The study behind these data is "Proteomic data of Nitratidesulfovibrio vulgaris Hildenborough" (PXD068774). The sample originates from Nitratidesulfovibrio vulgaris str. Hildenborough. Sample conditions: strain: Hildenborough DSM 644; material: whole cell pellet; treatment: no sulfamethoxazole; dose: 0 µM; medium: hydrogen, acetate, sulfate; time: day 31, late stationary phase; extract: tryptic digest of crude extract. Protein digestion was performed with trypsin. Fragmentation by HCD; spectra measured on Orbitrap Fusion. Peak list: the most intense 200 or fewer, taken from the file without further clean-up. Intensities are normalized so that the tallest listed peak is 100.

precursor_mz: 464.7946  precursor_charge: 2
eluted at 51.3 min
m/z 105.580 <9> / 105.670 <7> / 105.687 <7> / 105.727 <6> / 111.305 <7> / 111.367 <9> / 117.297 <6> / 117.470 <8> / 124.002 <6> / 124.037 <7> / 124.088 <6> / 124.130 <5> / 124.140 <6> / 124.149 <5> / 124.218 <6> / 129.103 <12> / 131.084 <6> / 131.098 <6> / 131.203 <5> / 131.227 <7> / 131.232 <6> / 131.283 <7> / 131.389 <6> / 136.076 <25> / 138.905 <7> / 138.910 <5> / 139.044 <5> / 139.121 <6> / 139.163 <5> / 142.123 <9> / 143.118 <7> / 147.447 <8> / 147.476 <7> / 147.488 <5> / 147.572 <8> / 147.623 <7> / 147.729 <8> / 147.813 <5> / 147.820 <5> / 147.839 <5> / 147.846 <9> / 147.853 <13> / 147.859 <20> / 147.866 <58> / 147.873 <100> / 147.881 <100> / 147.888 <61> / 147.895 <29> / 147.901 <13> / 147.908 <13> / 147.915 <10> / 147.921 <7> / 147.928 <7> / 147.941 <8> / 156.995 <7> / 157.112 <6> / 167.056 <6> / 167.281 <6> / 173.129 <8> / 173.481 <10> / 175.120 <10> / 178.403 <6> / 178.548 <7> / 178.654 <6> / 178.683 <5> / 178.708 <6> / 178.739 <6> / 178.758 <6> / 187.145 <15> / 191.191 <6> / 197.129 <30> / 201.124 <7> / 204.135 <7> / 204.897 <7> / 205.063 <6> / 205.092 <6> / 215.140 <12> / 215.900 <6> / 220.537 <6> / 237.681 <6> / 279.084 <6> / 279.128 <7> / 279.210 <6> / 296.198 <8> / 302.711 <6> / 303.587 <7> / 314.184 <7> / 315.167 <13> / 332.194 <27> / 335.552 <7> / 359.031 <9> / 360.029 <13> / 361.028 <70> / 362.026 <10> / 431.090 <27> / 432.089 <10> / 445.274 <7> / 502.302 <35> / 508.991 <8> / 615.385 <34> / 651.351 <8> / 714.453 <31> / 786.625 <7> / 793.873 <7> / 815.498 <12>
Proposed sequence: ITVLGIQGK (confident)
Monoisotopic mass: 927.5753 Da | Error: -0.7 ppm | Intensity explained: 19% | From protein: Translational regulator CsrA (csrA, Q72EP8) | Location: 20-28 | Protein's organism: Nitratidesulfovibrio vulgaris | Precursor neutral mass: 927.575 Da | Stretches of unproven order: G8-K9
Peak identities: [(129.10, "y1-H2O"), (187.15, "a2"), (197.13, "b2-H2O"), (204.14, "y2"), (215.14, "b2"), (296.20, "b3-H2O"), (314.18, "y3-H2O"), (315.17, "y3-NH3"), (332.19, "y3"), (445.27, "y4"), (502.30, "y5"), (615.39, "y6"), (714.45, "y7"), (815.50, "y8")]